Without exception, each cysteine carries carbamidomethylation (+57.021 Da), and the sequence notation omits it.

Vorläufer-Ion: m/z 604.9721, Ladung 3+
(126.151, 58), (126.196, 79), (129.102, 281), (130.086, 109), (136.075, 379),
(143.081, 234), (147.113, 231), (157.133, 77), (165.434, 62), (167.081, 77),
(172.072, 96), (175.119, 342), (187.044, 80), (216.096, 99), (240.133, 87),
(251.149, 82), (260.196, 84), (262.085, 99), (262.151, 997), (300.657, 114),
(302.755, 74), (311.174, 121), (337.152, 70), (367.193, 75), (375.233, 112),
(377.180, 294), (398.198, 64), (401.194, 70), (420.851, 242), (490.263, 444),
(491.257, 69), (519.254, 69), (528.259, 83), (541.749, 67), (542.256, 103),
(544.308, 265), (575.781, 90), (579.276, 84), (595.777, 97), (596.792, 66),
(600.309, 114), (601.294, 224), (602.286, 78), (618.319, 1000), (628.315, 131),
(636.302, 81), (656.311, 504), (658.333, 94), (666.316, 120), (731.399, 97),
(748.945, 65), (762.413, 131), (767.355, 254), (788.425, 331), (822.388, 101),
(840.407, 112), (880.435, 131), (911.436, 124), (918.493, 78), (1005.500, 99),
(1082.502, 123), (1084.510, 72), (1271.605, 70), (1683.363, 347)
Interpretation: YGAHVGAPSANGIQLDSR
Chance of being right: 0.99
Mods: none
Formula: C77H121N25O26
Theoretical neutral mass: 1811.8915 Da
Error: +1.7 ppm
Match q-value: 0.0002
Protein match: IP10807p (Dmel\CG15414, Q9VQR5)
Residues: 209-226
Species: Drosophila melanogaster
Explained peaks: 175.119 is y1; 262.151 is y2; 377.180 is y3; 490.263 is y4; 618.319 is y5; 731.399 is y6; 788.425 is y7; 528.259 is b5; 656.311 is b7; 840.407 is b9; 911.436 is b10; 1082.502 is b12; 541.749 is b12(2+); 600.309 is y5-H2O; 601.294 is y5-NH3; 300.657 is y5-H2O(2+); 822.388 is b9-H2O; 172.072 is int NG; 136.075 is imm. Y

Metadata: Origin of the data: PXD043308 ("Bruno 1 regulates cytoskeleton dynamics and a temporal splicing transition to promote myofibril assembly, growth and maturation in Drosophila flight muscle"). The sample analysed here came from Drosophila melanogaster. Sample conditions: material: flight muscle. Peptides were produced with trypsin as the protease. MS2 spectra: HCD, acquired on Q Exactive HF.